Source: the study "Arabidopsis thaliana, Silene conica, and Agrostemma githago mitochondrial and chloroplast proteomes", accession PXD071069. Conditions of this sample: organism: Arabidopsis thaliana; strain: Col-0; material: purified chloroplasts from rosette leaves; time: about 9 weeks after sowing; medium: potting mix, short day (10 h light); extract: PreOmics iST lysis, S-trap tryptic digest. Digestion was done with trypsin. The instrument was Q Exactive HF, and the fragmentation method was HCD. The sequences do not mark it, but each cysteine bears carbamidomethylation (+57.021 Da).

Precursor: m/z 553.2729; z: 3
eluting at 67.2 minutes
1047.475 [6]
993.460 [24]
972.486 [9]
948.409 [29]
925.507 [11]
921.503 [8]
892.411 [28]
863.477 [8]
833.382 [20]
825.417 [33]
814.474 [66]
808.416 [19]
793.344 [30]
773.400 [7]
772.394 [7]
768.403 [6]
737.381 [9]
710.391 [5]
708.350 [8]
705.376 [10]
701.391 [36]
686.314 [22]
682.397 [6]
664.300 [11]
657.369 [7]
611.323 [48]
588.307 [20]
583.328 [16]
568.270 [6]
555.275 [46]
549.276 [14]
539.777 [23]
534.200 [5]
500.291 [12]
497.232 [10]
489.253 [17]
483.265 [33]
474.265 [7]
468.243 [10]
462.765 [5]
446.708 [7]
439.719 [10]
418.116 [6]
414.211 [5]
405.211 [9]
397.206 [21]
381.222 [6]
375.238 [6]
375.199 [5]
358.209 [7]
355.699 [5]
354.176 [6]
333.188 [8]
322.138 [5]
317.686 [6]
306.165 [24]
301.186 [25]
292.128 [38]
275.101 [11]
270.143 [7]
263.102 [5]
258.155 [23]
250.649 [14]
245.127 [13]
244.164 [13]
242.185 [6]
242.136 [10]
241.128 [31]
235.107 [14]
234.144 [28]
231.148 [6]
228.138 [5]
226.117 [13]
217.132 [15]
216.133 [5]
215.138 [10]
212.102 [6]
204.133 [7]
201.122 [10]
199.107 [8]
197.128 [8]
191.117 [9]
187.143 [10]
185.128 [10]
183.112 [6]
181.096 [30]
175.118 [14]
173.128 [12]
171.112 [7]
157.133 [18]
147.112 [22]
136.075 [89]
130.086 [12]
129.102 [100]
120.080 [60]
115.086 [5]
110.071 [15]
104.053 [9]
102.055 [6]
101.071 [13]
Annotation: 129.102 y1-H2O; 136.075 Imm-Y; 120.080 Imm-F; 611.323 b5; 555.275 y5; 483.265 b4; 825.417 b7; 241.128 b2-NH3; 948.409 y8; 234.144 y2; 306.165 b5^2+; 258.155 b2; 147.112 y1; 686.314 y6; 397.206 y3; 833.382 y7; 583.328 a5; 101.071 Imm-Q; 130.086 y1-NH3; 468.243 y4; 242.136 b4^2+; 104.053 Imm-M; 972.486 b8; 199.107 y3^2+; 354.176 PQQ internal; 568.270 PQQVD internal; 682.397 a6; 1047.475 y9; 355.699 b6^2+; 322.138 SAY internal; 216.133 y2-H2O; 710.391 b6
Proposed sequence: TRPQQVDFMSAYSK 99%
Modified residues: none
Bond coverage: 11 of 13
Stretches of unproven order: T1-R2, P3-Q4
Probably mixed in: YQIINGLER [z=2] - 175.118 y1; 292.128 b2; 405.211 b3; 474.265 y4; 588.307 y5; 701.391 y6; 814.474 y7